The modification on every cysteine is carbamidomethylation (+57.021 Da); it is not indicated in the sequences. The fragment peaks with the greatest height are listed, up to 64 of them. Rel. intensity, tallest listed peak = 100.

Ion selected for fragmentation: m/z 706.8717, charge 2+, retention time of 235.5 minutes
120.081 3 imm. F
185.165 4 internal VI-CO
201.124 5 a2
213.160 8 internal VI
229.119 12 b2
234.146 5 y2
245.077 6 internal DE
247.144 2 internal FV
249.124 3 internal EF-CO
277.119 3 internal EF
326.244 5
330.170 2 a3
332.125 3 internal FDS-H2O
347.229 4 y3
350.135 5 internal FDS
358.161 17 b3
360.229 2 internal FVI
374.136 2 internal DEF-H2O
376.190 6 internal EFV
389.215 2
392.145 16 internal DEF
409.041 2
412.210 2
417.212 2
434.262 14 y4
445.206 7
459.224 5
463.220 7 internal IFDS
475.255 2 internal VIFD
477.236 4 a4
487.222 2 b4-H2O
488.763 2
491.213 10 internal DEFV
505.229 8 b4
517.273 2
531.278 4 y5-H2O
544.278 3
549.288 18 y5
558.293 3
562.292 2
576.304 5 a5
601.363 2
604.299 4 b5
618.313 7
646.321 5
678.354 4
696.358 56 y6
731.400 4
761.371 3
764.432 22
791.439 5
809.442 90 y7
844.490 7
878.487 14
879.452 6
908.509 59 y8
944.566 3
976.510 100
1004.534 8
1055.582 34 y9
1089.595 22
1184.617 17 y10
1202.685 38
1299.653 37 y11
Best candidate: IDEFVIFDSLSK
Match confidence: 0.99
Alternative assignments: -
Calculated monoisotopic mass: 1411.7235 Da; Error: +3.8 ppm; Explained intensity: 62%; Backbone bonds with an ion: 10 of 11; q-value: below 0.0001

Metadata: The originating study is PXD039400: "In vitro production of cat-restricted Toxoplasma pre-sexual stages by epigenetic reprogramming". Species listed for the study: Homo sapiens and Toxoplasma gondii RH. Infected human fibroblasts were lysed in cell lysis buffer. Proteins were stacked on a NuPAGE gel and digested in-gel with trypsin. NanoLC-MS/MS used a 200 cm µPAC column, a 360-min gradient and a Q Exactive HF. Recorded for this sample: strain: RH AP2XII-1 mAID / AP2XI-2 mAID; material: infected human foreskin fibroblast cells; genotype: AP2XII-1 and AP2XI-2 conditional double knockdown (auxin-inducible degron); treatment: indole-3-acetic acid (AP2 depletion); time: 48 h; medium: DMEM with 10% fetal bovine serum. Peptides were produced with trypsin as the protease. Source instrument: Q Exactive HF.